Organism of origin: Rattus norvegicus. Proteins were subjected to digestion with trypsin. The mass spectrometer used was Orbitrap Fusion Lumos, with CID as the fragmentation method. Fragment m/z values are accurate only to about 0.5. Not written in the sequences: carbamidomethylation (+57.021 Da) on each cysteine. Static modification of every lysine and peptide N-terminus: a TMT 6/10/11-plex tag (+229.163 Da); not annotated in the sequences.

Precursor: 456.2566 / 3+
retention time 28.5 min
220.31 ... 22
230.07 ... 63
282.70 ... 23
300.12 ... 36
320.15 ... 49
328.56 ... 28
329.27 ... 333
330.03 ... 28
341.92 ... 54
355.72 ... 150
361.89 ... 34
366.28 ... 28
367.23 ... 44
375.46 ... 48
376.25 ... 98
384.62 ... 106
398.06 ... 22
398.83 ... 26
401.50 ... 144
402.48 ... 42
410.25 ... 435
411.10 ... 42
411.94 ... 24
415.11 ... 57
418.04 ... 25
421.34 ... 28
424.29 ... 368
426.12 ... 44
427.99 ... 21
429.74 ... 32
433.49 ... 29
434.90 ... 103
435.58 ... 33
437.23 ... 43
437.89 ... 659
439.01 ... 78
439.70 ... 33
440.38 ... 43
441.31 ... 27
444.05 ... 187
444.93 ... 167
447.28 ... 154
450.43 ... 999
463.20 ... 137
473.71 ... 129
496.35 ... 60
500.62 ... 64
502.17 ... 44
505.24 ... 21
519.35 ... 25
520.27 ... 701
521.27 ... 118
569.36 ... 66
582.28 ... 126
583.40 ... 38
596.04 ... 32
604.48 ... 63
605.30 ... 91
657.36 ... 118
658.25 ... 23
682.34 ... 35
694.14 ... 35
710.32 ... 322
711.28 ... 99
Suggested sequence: HSQQHGSK (confidence 99%)
PTMs: only the fixed ones | Molecular formula: C52[13C]8H97N17[15N]2O17 | Precursor mass error: -2.9 ppm | Bonds covered: 6 of 7 | Protein: Transmembrane protein 120A (Tmem120a, Q5HZE2) | Order not fixed by the main ion series: S2-Q3
Identified fragments:
450.43	p-H2O 3+
520.27	y(3)
424.29	b(5) 2+
329.27	y(4) 2+
710.32	b(4)
355.72	b(4) 2+
463.20	y(2)
582.28	b(3)
521.27	y(3) iso1
657.36	y(4)
711.28	b(4) iso1
376.25	y(1)
367.23	b(1)
583.40	b(3) iso1
658.25	y(4) iso1